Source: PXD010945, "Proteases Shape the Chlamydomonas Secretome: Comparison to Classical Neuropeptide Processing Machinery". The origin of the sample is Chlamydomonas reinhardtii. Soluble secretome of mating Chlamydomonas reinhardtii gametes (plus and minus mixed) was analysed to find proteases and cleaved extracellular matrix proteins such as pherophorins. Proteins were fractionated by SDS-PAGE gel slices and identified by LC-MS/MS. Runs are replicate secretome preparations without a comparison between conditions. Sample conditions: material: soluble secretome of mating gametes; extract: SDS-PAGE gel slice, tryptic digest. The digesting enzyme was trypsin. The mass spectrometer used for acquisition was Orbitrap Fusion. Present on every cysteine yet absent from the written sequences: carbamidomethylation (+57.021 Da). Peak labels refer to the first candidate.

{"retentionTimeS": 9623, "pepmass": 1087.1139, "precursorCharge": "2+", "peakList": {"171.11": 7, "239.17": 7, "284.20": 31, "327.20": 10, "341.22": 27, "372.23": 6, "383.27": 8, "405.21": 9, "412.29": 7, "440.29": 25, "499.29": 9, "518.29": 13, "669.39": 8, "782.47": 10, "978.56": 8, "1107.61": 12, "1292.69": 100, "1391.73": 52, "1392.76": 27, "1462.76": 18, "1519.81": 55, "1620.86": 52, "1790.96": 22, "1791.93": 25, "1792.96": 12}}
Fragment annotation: y3 +TER (405.21), y4 +L (518.29), y8 (978.56), y9 +E (1107.61), y11 +GQ (1292.69), y12 +V (1391.73), y13 +A (1462.76), y14 +G (1519.81), y15 +T (1620.86), y17 +GI (1790.96), b2 +VA (171.11), b3 +I (284.20), b4 +V (383.27), b5 +G (440.29), b9 (782.47), a5 (412.29), int. AIVG (341.22)
Putative peptide: VAIVGITGAVGQEFLTVLTER
Certainty: near certain
Modified residues: none
Chemical formula: C98H165N25O30
Calculated monoisotopic mass: 2172.2154 Da
Precursor error: -1.0 ppm
Share of listed intensity explained: 81%
Bond coverage: 13 of 20
Source protein: aspartate-semialdehyde dehydrogenase (CHLRE_09g389689v5, A8J173)
Taxon: Chlamydomonas reinhardtii